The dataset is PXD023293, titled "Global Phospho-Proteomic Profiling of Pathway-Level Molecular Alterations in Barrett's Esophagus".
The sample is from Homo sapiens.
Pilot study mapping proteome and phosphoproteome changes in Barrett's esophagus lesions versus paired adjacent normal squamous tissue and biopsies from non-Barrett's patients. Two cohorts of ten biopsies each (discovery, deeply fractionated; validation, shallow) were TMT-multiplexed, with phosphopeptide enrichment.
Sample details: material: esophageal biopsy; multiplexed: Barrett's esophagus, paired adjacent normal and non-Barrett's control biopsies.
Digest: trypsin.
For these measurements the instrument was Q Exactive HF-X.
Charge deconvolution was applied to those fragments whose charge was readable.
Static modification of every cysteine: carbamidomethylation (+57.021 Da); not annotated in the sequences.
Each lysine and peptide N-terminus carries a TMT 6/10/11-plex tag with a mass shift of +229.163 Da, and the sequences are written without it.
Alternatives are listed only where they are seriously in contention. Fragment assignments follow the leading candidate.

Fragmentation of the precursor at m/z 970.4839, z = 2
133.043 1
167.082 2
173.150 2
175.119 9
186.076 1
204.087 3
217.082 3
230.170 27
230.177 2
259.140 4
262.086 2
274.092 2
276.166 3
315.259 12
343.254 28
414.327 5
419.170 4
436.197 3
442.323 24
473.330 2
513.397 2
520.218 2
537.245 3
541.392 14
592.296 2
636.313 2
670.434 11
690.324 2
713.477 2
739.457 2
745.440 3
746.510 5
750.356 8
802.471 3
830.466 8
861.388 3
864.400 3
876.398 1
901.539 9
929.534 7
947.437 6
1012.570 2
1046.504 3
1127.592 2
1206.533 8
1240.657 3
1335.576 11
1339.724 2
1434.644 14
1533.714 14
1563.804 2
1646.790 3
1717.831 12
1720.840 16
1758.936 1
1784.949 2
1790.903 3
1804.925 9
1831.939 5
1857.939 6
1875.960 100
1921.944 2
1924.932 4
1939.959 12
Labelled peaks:
| m/z | ion |
|---|---|
| 175.119 | y1 |
| 276.166 | y2 |
| 436.197 | y3 |
| 537.245 | y4 |
| 636.313 | y5 |
| 750.356 | y6 |
| 864.400 | y7 |
| 343.254 | b1 |
| 442.323 | b2 |
| 541.392 | b3 |
| 670.434 | b4 |
| 830.466 | b5 |
| 929.534 | b6 |
| 259.140 | y2-NH3 |
| 419.170 | y3-NH3 |
| 520.218 | y4-NH3 |
| 947.437 | y8-CH4SO |
| 1046.504 | y9-CH4SO |
| 1206.533 | y10-CH4SO |
| 1335.576 | y11-CH4SO |
| 1434.644 | y12-CH4SO |
| 1533.714 | y13-CH4SO |
| 1012.570 | b7-CH4SO |
| 1240.657 | b9-CH4SO |
| 1339.724 | b10-CH4SO |
| 1646.790 | b12-H2O |
| 315.259 | a1 |
| 414.327 | a2 |
| 513.397 | a3 |
| 802.471 | a5 |
| 901.539 | a6 |
| 1939.959 | precursor |
| 133.043 | Imm-C(cam) |
| 230.170 | whole tag |
Best hit: LVVECVM(+15.99)NNVTCTR, probability 0.99
Formula: C76[13C]4H139N22[15N]O26S3
Monoisotopic mass: 1938.9528 Da
Error: +0.2 ppm
Share of listed intensity explained: 57%
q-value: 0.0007
From protein: Fatty acid-binding protein 5 (FABP5, Q01469)
Residues: 116-129
Protein's organism: Homo sapiens
Stretches of unproven order: none